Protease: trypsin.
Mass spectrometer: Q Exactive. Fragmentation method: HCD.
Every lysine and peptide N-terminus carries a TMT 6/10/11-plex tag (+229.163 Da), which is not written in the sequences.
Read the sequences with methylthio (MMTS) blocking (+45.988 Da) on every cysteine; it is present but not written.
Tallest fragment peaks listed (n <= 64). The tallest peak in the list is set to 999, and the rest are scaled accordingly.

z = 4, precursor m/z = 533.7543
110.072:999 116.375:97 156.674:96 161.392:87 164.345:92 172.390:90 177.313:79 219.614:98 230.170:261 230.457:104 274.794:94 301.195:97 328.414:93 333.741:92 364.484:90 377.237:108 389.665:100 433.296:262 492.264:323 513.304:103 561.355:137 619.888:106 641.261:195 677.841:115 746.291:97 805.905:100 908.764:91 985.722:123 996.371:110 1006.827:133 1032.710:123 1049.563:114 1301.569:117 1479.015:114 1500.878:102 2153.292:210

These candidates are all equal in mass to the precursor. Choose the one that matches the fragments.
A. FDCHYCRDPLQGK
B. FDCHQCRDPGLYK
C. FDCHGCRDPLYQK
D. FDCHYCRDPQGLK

A (FDCHYCRDPLQGK). b and y ions matched to peaks: 7 for A, 5 for B, 5 for C and 5 for D.

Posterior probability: 99%
Explained peaks: 110.072 immonium H, 492.264 b2, 433.296 y2, 230.170 cleaved tag, 641.261 b3, 561.355 y3, 677.841 y9 2+, 377.237 b1, 513.304 y7-NH3 2+, 389.665 b4 2+